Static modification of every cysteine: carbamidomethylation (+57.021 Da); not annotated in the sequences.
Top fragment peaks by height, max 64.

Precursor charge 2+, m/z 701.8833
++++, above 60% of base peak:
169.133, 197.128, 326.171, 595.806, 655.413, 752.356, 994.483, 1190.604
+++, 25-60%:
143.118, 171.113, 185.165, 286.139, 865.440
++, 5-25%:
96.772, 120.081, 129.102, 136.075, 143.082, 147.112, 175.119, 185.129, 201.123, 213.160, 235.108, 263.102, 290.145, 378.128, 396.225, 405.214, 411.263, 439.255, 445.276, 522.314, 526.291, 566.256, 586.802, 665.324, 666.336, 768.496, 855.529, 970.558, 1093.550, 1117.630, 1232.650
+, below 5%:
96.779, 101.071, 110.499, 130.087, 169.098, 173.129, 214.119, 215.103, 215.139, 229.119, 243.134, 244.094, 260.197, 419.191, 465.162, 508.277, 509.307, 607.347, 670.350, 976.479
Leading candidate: VIPVEISVFEDR, probability 99%
Modifications: none
Formula: C64H103N15O20
Calculated mass: 1401.7504 Da
Precursor mass error: +1.2 ppm
Intensity explained: 66%
Bonds covered: 10 of 11
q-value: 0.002
Stretches of unproven order: V1-I2
Annotation: F immonium 120.08; int. PV-CO 169.13; int. IS-CO 173.13; y1 175.12; a2 185.17; int. PV 197.13; int. IS 201.12; b2 213.16; int. EI-CO 215.14; int. VE 229.12; int. EI 243.13; y2 290.15; int. PVE 326.17; y3 419.19; int. IPVE 439.26; int. PVEIS 526.29; y4 566.26; y10-H2O++ 586.80; y10++ 595.81; y5 665.32; y6 752.36; y7 865.44; y8-H2O 976.48; y8 994.48; y9 1093.55; y10 1190.60

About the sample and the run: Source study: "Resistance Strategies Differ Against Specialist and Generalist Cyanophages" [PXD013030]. Conditions of this sample: organism: Synechococcus; treatment: cyanophage infection. The protease here was trypsin. The fragmentation method was HCD, and the measurements were made on Q Exactive.